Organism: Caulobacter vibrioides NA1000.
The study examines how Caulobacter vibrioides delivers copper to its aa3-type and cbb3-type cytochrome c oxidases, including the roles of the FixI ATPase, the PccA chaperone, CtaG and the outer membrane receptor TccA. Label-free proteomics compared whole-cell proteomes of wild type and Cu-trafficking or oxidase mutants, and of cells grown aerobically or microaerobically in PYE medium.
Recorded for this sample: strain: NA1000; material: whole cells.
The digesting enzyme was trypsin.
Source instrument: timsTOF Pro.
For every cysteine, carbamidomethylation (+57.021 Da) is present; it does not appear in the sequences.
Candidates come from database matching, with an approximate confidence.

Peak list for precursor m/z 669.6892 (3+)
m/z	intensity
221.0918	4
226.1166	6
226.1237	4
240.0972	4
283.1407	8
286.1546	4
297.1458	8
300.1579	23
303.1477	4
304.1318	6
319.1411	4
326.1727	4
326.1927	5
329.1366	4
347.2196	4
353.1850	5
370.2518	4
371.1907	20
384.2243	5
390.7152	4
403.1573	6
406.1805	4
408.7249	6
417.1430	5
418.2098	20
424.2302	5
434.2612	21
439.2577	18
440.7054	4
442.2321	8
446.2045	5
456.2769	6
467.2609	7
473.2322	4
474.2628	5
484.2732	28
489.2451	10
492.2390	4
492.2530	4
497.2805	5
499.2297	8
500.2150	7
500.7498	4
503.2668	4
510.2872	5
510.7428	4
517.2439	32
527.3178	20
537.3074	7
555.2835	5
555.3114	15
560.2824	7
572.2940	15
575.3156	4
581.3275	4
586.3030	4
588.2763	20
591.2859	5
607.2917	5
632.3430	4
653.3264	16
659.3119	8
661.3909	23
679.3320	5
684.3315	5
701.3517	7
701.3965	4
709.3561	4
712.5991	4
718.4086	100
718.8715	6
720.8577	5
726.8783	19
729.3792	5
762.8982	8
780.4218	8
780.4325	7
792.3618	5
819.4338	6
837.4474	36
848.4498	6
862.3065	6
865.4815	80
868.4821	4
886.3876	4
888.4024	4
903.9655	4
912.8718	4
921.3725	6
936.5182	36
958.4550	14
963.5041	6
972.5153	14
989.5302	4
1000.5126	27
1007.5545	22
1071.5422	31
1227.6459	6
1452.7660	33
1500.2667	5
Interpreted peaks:
434.2612: y4
661.3909: y6 +NL
718.4086: y7 +G
865.4815: y8 +F
936.5182: y9 +A
1007.5545: y10 +A
1227.6459: y12 +GY
1452.7660: y14 +PQ
726.8783: y14^2
371.1907: b4
484.2732: b5 +L
555.3114: b6 +A
780.4218: b8 +PQ
837.4474: b9 +G
1000.5126: b10 +Y
1071.5422: b11 +A
701.3965: y7-NH3
848.4498: y8-NH3
424.2302: y8-H2O^2
989.5302: y10-H2O
353.1850: b4-H2O
537.3074: b6-H2O
819.4338: b9-H2O
527.3178: a6
972.5153: a10
221.0918: internal GY
226.1166: internal PQ
283.1407: internal PQG
300.1579: internal LGE
319.1411: internal FGN
446.2045: internal PQGY
517.2439: internal PQGYA
588.2763: internal PQGYAA
Peptide: ALGELAPQGYAAFGNLSSLK
P(correct): 0.99
Alternative assignments: none found
Mods: none; Mass error: -0.8 ppm; Bonds covered: 11 of 19; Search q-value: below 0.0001; Measured neutral mass: 2006.046 Da